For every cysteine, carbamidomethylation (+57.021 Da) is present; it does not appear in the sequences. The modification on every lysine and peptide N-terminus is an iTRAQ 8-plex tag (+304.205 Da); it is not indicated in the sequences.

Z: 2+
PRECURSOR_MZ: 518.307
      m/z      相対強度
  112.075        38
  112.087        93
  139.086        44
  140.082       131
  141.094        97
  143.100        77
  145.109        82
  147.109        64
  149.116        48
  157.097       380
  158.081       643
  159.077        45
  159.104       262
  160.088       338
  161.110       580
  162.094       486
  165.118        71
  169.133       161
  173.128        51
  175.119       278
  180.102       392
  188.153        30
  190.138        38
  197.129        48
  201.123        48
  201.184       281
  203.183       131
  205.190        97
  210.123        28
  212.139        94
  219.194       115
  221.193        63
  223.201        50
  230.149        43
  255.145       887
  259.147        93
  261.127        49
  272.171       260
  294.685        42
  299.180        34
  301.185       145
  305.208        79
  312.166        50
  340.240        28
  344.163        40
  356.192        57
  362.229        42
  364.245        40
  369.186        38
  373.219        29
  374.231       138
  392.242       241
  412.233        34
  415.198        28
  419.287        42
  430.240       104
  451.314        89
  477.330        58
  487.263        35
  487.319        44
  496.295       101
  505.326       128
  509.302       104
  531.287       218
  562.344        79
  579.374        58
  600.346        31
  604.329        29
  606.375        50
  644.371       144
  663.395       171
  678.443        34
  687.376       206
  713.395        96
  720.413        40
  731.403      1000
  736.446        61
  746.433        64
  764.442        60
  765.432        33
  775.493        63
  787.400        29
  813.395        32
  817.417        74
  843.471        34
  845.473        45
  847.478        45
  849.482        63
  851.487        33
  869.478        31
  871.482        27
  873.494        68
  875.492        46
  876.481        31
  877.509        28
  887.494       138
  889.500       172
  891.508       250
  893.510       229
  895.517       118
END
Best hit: SLTGTPR
Confidence in the match: firm
Calculated mass: 1034.6027 Da | Matched intensity: 25% | Bond coverage: 6 of 6 | From protein: Casein kinase I (PTTT1_LOCUS18465, A0A8J9X3Z2) | Position in protein: 139-145 | Taxon: Phaeodactylum tricornutum | Neutral mass: 1034.599 Da | Order taken from the database: none
Fragment ions:
255.145  y2-17
175.119  y1
272.171  y2
392.242  b1
531.287  y5
663.395  b4
644.371  y6
505.326  b2
430.240  y4
509.302  precursor-18(2+)
112.087  R-17 immonium
746.433  b5-18
736.446  a5
764.442  b5
477.330  a2
356.192  y3-17
606.375  b3
487.319  b2-18
364.245  a1
412.233  y4-18
373.219  y3

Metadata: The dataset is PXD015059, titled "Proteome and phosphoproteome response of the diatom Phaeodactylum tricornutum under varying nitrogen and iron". Material from Phaeodactylum tricornutum was analysed. Recorded for this sample: material: cells. Digestion enzyme: trypsin. Mass spectrometer: LTQ Orbitrap Velos.